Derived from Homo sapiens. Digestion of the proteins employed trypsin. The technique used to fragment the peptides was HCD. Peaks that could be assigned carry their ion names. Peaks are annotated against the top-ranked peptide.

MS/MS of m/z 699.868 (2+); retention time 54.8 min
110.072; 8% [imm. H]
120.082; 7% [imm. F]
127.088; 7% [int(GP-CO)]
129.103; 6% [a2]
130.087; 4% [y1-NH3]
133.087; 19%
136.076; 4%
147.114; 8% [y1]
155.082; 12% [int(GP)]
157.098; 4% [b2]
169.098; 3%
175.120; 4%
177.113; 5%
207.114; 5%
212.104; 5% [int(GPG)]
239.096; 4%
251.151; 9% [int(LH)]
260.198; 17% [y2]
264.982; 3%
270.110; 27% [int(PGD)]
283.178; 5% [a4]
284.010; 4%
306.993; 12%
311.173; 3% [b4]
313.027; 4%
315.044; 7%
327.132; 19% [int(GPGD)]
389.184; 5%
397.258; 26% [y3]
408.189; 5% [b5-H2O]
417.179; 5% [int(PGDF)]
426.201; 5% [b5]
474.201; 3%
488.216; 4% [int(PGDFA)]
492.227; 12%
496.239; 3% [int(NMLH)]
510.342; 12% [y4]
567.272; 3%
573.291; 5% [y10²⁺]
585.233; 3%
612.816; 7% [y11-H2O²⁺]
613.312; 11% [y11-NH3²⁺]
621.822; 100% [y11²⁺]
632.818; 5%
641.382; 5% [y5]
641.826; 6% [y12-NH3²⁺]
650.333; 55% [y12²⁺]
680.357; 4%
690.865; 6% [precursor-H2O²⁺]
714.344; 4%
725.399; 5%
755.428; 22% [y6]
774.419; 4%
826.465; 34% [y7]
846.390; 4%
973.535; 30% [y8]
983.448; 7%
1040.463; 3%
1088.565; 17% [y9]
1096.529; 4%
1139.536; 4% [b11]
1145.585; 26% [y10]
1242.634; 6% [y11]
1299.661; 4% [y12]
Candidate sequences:
  VGPGDFANMLHLK | very high
Chemical formula: C63H99N17O17S; Share of listed intensity explained: 79%; Backbone bonds with an ion: 12 of 12; Observed mass: 1397.721 Da